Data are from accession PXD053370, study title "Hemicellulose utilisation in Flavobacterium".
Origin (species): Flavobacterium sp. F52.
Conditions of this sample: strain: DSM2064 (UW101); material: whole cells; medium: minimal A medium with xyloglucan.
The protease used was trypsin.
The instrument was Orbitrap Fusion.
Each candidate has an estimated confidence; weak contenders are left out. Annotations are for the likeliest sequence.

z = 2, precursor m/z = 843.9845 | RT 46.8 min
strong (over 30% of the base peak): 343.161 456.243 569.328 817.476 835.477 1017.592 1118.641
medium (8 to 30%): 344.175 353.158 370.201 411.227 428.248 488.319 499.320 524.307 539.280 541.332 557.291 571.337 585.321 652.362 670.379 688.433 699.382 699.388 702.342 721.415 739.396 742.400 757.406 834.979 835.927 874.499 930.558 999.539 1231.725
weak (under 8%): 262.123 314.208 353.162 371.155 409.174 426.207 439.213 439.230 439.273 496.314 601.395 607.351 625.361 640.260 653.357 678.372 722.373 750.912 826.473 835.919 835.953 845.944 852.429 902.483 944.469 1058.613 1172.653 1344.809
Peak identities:
- 488.319: y4
- 601.395: y5 +L
- 688.433: y6 +S
- 817.476: y7 +E
- 930.558: y8 +L
- 1017.592: y9 +S
- 1118.641: y10 +T
- 1231.725: y11 +L
- 1344.809: y12 +L
- 343.161: b3 +LND
- 456.243: b4 +L
- 569.328: b5 +L
- 670.379: b6 +T
- 757.406: b7 +S
- 999.539: b9 +LE
- 721.415: y13-18^2+
- 439.213: b4-17
- 652.362: b6-18
- 653.357: b6-17
- 739.396: b7-18
- 428.248: a4
- 541.332: a5
- 834.979: precursor-18^2+
- 835.477: precursor-17^2+
- 314.208: int. LSL
Peptide call: LNDLLTSLESLSLLR (confidence 99%)
Modifications: none | Theoretical neutral mass: 1685.9564 Da | Share of listed intensity explained: 69% | Bonds covered: 9 of 14 | Stretches of unproven order: L1-D3, S12-R15